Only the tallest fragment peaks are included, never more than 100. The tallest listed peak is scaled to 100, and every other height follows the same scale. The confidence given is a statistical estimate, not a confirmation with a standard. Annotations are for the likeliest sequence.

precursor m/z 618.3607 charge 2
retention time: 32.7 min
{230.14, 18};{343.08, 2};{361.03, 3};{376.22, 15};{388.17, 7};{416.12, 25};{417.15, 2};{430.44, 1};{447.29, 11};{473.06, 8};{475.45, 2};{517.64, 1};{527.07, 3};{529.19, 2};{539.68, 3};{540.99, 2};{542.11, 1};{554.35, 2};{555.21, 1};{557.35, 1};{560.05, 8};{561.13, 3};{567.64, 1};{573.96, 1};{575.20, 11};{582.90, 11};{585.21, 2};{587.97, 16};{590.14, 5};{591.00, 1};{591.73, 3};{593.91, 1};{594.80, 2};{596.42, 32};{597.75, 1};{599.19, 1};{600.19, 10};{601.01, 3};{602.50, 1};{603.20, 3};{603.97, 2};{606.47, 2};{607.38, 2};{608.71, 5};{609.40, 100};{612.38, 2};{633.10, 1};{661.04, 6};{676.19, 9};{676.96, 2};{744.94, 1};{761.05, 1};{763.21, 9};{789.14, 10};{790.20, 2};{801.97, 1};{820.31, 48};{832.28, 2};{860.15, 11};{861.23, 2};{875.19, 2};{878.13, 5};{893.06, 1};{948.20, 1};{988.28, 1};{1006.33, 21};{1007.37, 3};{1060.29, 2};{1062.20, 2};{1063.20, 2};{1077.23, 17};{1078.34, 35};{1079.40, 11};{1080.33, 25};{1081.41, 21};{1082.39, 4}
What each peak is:
ion	m/z
y1 +K(+229.16)	376.22
y2 +A	447.29
y3 +Q	575.20
y4 +T	676.19
y5 +S	763.21
y6 +G	820.31
b1 +(+229.16)-W	416.12
b2 +G	473.06
b3 +S	560.05
b4 +T	661.04
b5 +Q	789.14
b6 +A	860.15
a1	388.17
a6	832.28
p-18(2+)	609.40
b1 M+1	417.15
b3 M+1	561.13
b5 M+1	790.20
b6 M+1	861.23
Putative IDs:
  (+229.16)-WGSTQAK(+229.16): 99%
Elemental formula: C50[13C]8H92N12[15N]2O15 | Mass error: -0.6 ppm | Protein: Disco-interacting protein 2 homolog B (Dip2b, Q3UH60) | Taxon: Mus musculus | Neutral mass: 1234.707 Da

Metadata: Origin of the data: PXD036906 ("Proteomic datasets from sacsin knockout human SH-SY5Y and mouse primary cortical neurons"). The sample was taken from Mus musculus. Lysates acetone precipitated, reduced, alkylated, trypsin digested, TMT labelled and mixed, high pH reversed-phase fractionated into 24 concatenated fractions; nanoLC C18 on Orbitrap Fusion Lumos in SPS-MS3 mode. The digesting enzyme was trypsin. Fragmentation | CID. Low-resolution MS/MS; allow 0.5 m/z on fragment masses.